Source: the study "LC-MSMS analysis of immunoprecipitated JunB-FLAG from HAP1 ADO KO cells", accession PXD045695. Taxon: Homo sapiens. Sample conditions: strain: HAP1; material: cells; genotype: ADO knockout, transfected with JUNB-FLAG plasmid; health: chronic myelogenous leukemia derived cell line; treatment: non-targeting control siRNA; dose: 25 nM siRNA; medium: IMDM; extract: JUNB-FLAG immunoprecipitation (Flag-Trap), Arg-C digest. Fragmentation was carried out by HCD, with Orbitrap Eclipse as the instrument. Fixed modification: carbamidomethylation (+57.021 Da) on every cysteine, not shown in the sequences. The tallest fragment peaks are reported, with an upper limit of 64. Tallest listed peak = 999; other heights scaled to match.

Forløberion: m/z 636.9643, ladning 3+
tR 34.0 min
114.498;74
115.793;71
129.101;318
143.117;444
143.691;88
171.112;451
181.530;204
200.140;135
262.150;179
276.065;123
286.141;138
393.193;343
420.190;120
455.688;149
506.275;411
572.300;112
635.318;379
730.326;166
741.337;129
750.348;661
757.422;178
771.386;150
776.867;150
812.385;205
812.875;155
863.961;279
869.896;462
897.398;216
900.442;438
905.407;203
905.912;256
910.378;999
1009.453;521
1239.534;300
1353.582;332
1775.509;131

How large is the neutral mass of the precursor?
1907.871 Da; that is (m/z − 1.00728) times 3.

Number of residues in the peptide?
17 residues long.

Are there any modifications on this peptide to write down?
No.

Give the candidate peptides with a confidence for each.
VADAAKNTEVCDELMSR [99%]

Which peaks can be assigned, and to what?
y2 (262.150); y3 (393.193); y4 (506.275); y5 (635.318); y6 (750.348); y7 (910.378); y7++ (455.688); y8 (1009.453); y10 (1239.534); y11 (1353.582); y12++ (741.337); y13++ (776.867); y14++ (812.385); y15++ (869.896); y16++ (905.407); b2 (171.112); b3 (286.141); b8 (771.386); b9 (900.442); a2 (143.117); internal AK (200.140); internal CD (276.065); y16++ M+1 (905.912)

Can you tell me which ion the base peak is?
m/z 910.378 is labelled y7, which refers to the last 7 residues (CDELMSR), charge 1+.

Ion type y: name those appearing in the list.
y2, y3, y4, y5, y6, y7, y8, y10, y11, y12, y13, y14, y15 and y16.